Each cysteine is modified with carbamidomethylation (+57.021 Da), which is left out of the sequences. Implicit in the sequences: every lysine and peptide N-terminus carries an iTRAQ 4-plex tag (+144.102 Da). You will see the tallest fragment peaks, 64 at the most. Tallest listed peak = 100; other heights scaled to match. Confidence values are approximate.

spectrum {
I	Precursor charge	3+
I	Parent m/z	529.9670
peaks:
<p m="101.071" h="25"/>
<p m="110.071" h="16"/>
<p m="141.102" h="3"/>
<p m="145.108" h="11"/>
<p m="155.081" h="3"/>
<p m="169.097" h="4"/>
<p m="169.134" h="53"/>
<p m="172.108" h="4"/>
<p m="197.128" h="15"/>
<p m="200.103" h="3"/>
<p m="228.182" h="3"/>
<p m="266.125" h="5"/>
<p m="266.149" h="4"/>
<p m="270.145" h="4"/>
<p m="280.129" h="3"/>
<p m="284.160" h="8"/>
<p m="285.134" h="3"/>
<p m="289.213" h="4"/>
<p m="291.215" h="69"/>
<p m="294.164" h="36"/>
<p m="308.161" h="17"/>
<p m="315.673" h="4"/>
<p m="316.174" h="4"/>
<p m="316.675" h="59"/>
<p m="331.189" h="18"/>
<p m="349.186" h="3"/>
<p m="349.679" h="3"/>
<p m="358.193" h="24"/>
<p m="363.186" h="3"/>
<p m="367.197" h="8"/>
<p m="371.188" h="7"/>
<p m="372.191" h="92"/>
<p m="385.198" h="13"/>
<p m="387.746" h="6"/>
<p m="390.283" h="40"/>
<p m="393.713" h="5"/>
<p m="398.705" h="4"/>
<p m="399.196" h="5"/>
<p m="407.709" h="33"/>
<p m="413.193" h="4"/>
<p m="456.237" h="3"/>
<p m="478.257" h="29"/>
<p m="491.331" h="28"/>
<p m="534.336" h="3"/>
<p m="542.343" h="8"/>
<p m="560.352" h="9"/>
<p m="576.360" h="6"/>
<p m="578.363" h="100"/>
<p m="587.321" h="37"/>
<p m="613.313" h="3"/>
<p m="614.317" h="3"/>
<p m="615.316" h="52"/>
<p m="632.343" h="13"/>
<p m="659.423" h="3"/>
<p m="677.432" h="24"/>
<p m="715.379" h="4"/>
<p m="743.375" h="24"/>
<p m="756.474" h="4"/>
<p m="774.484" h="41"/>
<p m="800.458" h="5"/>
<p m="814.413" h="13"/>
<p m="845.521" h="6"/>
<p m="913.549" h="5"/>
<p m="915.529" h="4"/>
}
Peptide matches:
  WFHQAPVSTVK, probability 99%
Modified residues: only the fixed ones | Elemental formula: C70[13C]6H114N18[15N]2O17 | Monoisotopic mass: 1586.8813 Da | Mass error: -1.3 ppm | Bond coverage: 10 of 10 | From protein: Epididymal secretory glutathione peroxidase (Gpx5, P21765) | Protein positions: 198-208 | Taxon: Mus musculus | Measured neutral mass: 1586.879 Da
Explained peaks:
immonium Q	101.071
immonium H	110.071
AP-CO internal	141.102
intact tag	145.108
AP internal	169.097
PV-CO internal	169.134
QA-CO internal	172.108
PV internal	197.128
QA internal	200.103
HQ internal	266.125
PVS-H2O internal	266.149
PVS internal	284.160
FH internal	285.134
y1	291.215
b3²⁺	308.161
b1	331.189
b4-H2O²⁺	363.186
b4²⁺	372.191
y6²⁺	387.746
y2	390.283
b5-H2O²⁺	398.705
b5-NH3²⁺	399.196
b5²⁺	407.709
FHQ internal	413.193
b6²⁺	456.237
b2	478.257
y3	491.331
y4-H2O	560.352
y4	578.363
a3	587.321
b3	615.316
y5-H2O	659.423
y5	677.432
a4	715.379
b4	743.375
y6-H2O	756.474
y6	774.484
b5	814.413
y7	845.521

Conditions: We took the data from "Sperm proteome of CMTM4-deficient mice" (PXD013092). Source organism: Mus musculus. Sample details: material: sperm; itraq mix: Cmtm4 knockout and wild type. Proteolysis was carried out with trypsin. Measurements were performed with Q Exactive as the instrument.